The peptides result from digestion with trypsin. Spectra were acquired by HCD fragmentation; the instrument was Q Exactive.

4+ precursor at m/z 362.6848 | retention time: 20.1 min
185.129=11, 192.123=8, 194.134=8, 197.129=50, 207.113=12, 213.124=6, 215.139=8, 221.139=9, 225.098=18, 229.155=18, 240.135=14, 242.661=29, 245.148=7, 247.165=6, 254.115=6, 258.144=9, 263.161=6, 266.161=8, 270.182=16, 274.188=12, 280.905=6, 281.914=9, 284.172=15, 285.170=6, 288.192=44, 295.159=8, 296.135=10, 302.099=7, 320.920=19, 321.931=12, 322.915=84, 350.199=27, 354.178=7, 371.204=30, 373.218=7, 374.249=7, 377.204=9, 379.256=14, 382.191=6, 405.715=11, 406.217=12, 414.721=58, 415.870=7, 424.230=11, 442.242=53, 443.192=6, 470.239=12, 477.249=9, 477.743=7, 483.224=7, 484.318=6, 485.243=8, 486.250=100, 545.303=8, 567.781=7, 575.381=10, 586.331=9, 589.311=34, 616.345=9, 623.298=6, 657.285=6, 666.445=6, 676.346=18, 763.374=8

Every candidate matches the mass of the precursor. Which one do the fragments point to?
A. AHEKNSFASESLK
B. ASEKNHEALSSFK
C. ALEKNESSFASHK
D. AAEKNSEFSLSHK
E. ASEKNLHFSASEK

Pick C, ALEKNESSFASHK.

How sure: 99%
What each peak is: y2 (284.172), y3 (371.204), y4 (442.242), y5 (589.311), y5 2+ (295.159), y6 (676.346), y7 (763.374), y7 2+ (382.191), y10 2+ (567.781), b2 (185.129), y2-H2O (266.161), y3-NH3 (354.178), y4-H2O (424.230), y11-H2O 2+ (623.298), b4-NH3 2+ (213.124), internal ASH (296.135)